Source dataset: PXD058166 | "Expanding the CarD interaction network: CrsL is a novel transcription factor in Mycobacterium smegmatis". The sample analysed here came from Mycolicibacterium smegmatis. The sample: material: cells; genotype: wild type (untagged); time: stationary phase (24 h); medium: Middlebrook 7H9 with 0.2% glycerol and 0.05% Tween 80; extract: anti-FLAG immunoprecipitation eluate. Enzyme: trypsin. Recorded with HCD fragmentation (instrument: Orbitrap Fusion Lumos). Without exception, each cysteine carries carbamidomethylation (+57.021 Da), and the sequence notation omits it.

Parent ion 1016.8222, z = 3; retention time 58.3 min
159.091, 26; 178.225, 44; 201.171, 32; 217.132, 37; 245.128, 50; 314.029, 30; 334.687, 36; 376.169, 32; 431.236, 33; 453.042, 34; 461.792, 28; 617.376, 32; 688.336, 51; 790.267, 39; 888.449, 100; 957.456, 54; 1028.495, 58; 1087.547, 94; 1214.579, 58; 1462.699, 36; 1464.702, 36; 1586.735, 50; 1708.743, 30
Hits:
1. TALERGDVDAWSGLDPFMAQTVQEQGAR (90%)
PTMs: none
Formula: C130H202N38O45S
Monoisotopic mass: 3047.4407 Da
Share of listed intensity explained: 67%
Backbone bonds with an ion: 8 of 27
From protein: Putative aliphatic sulfonates-binding protein (MSMEI_0535, I7G200)
Location: 172-199
Protein's organism: Mycolicibacterium smegmatis
Peak annotations:
W immonium 159.091
int. PF-CO 217.132
int. PF 245.128
int. PFM 376.169
y(4) 431.236
y(6) 688.336
y(8) 888.449
b(9) 957.456
b(10) 1028.495
y(10) 1087.547
b(11) 1214.579
y(13) 1462.699
b(15) 1586.735